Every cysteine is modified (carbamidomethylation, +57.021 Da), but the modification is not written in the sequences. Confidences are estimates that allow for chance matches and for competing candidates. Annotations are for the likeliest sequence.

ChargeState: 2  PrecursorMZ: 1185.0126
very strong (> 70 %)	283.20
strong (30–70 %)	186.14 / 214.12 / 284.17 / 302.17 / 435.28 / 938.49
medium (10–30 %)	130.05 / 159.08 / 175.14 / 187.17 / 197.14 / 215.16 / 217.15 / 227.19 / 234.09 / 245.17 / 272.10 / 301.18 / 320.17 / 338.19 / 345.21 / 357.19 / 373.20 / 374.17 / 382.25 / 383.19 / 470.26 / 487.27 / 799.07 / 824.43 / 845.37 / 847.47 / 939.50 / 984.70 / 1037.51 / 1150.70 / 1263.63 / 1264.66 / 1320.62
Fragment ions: 175.14 y1 +R, 338.19 y2 +Y, 435.28 y3 +P, 824.43 y6 +PYE, 938.49 y8 +GG, 1037.51 y9 +V, 1263.63 y11 +PE, 1320.62 y12 +G, 357.19 b3 +WLG, 320.17 y2-H2O, 487.27 b4-NH3, 272.10 a2, 939.50 y8 isotope, 1264.66 y11 isotope
Assignment: WLGM[Oxidation]DWDEGPEVGGPYEPYR
Probability: 0.90
PTMs: oxidation on M4; Elemental formula: C108H145N25O34S; Monoisotopic mass: 2368.0106 Da; Mass error: -0.0 ppm; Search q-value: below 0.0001; Organism: Mycolicibacterium smegmatis; Neutral mass: 2368.011 Da

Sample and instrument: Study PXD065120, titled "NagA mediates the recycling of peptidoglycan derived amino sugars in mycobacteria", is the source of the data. Species: Mycolicibacterium smegmatis. Recorded for this sample: material: whole cells; medium: Middlebrook 7H9; time: mid-exponential phase (OD600 0.8); genotype: wild type. enzyme=trypsin. Which instrument? Orbitrap Fusion. Fragments were measured at unit resolution, so match them within 0.5 m/z.